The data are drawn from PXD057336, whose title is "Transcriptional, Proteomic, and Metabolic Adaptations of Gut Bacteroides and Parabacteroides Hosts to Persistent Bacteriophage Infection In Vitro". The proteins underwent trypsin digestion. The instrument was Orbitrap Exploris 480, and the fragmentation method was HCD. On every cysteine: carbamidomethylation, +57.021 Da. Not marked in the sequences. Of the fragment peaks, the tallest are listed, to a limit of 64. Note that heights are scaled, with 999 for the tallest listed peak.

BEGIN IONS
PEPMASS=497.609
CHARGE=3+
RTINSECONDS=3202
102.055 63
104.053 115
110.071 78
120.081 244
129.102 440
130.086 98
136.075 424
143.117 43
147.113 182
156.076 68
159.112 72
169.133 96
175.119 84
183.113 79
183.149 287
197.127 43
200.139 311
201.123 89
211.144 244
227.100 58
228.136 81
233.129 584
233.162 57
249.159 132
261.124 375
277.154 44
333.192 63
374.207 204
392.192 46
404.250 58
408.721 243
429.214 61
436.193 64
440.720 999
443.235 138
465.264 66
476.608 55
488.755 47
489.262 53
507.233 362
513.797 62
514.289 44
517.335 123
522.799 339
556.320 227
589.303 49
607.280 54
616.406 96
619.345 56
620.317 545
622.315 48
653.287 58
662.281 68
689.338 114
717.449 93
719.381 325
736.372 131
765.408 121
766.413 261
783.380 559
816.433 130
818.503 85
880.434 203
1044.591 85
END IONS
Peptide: M(ox)LSVPETTVIKEK
How sure: 99%
Modified residues: oxidation on M1; Bonds covered: 8 of 12; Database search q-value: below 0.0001; Measured neutral mass: 1489.805 Da
Fragment annotation: 102.055 = imm(E), 104.053 = imm(M), 129.102 = y1-H2O, 130.086 = y1-NH3, 147.113 = y1, 197.127 = b2-CH4SO, 233.129 = a2, 261.124 = b2, 404.250 = y3, 429.214 = b4-H2O, 465.264 = y8-H2O++, 513.797 = y9-H2O++, 514.289 = y9-NH3++, 517.335 = y4, 522.799 = y9++, 616.406 = y5, 717.449 = y6, 818.503 = y7, 1044.591 = y9
Likely also present: LPYLANM(ox)R (2+, m/z 497.26): 175.119 = y1, 211.144 = b2, 374.207 = b3, 507.233 = y4, 620.317 = y5, 783.380 = y6, 880.434 = y7